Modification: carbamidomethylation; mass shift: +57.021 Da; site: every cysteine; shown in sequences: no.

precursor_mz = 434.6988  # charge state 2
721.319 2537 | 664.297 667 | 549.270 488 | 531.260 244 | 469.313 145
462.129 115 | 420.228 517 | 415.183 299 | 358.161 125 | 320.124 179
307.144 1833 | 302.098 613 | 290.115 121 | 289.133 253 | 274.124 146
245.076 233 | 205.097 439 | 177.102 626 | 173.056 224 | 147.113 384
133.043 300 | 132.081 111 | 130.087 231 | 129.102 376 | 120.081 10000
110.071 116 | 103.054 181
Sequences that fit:
  FGDELCK	secure
Elemental formula: C37H57N9O13S
Theoretical neutral mass: 867.3797 Da
Bond coverage: 6 of 6
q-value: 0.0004
Taxon: Bos taurus
Neutral mass: 867.383 Da
Peak labels: 147.113 [y(1)]; 307.144 [y(2)]; 420.228 [y(3)]; 549.270 [y(4)]; 664.297 [y(5)]; 721.319 [y(6)]; 205.097 [b(2)]; 320.124 [b(3)]; 129.102 [y(1)-H2O]; 130.087 [y(1)-NH3]; 289.133 [y(2)-H2O]; 290.115 [y(2)-NH3]; 531.260 [y(4)-H2O]; 177.102 [a(2)]; 173.056 [int GD]; 245.076 [int DE]; 274.124 [int LC]; 302.098 [int GDE]; 358.161 [int DEL]; 415.183 [int GDEL]; 120.081 [immonium F]; 133.043 [immonium C(cam)]

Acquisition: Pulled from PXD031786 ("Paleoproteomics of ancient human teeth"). organism=Homo sapiens. Recorded for this sample: material: ancient tooth. Protease used: trypsin. Acquired on Orbitrap Exploris 480.